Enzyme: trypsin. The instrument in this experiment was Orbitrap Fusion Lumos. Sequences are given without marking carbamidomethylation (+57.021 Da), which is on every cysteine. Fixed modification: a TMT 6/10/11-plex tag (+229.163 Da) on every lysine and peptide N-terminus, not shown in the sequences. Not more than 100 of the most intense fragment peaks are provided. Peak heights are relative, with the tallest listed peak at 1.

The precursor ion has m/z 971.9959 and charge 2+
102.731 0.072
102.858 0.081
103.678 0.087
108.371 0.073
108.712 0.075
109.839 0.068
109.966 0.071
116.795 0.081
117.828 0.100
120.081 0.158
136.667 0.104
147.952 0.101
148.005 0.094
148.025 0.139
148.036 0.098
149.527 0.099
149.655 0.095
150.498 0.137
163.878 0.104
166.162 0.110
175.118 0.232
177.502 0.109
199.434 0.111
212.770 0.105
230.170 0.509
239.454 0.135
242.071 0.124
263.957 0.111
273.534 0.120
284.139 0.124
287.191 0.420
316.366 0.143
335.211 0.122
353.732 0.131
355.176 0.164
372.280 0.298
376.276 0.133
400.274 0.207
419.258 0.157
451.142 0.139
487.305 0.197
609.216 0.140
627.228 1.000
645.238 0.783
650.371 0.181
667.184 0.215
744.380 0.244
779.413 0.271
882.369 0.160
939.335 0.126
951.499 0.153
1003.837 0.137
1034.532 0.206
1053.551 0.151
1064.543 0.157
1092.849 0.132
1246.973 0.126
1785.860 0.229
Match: GISYETATFPWAASGR
Confidence in the match: 99%
PTMs: only the fixed ones
Formula: C86[13C]4H132N21[15N]O26
Precursor mass error: -0.8 ppm
Bonds covered: 8 of 15
Observed mass: 1941.977 Da
Residues whose order the peaks leave open: T6-A7, T8-F9, P10-G15
Marked peaks:
230.17	tag ion
287.19	b(1)
372.28	a(2)
779.41	b(5)
744.38	y(7)
175.12	y(1)
400.27	b(2)
1034.53	b(8)-H2O
487.31	b(3)
650.37	b(4)
355.18	int. PWA
120.08	F immonium
951.50	b(7)